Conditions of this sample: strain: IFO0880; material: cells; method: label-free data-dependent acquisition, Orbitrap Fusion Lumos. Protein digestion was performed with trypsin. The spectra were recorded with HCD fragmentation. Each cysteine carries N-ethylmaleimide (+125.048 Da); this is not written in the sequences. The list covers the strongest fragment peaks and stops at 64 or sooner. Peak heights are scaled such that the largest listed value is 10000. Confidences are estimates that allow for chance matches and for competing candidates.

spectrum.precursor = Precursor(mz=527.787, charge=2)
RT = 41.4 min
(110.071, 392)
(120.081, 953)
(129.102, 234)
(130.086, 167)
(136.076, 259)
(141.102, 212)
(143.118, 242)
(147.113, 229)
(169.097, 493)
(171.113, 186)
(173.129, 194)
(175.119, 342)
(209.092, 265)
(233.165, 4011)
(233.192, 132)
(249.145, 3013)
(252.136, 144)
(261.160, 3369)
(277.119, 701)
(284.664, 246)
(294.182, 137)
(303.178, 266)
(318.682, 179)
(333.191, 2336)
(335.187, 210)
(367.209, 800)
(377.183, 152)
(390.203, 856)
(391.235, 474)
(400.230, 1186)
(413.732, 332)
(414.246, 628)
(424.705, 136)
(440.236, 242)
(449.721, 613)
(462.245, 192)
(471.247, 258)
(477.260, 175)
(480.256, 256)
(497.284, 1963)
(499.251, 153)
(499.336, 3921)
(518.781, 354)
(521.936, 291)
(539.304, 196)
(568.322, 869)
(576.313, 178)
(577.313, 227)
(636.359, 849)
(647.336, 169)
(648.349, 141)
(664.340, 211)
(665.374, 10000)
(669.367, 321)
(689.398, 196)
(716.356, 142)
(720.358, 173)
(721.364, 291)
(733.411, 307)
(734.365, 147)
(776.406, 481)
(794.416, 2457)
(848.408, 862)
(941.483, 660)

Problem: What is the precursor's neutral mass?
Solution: First m/z − 1.00728, then × 2: 1053.559 Da.

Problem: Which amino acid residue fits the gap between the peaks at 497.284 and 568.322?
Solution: A residue mass of 71.037, that of alanine (A), matches the observed gap of 71.038.

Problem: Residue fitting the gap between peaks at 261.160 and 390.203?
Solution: The distance between the peaks is 129.043, which fits the residue mass of glutamate (E), 129.043.

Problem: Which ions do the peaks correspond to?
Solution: y1 at 175.119; y3 at 303.178; y4 at 400.230; y5 at 497.284; y5^2+ at 249.145; y6 at 568.322; y6^2+ at 284.664; y7 at 665.374; y7^2+ at 333.191; y8 at 794.416; y9 at 941.483; y9^2+ at 471.247; b2 at 261.160; b3 at 390.203; y5-17 at 480.256; y7-17 at 648.349; y8-18 at 776.406; y9-18^2+ at 462.245; a2 at 233.165; precursor-18^2+ at 518.781; internal PA-28 at 141.102; internal PA at 169.097; internal PPG at 252.136; internal FE at 277.119; Imm-F at 120.081

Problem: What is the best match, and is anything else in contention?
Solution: IFEPAPPGAR (almost certain)

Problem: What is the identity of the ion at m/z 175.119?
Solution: m/z 175.119 is due to y1, that is, the last residue (R), charge 1+.

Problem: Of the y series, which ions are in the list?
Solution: y1, y3, y4, y5, y6, y7, y8 and y9.

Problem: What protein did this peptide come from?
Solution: RNA helicase (FGENESH: predicted gene_10.263, A0A0K3CM74, Rhodotorula toruloides), residues 828 to 837; it is shared, with other genes numbering 2.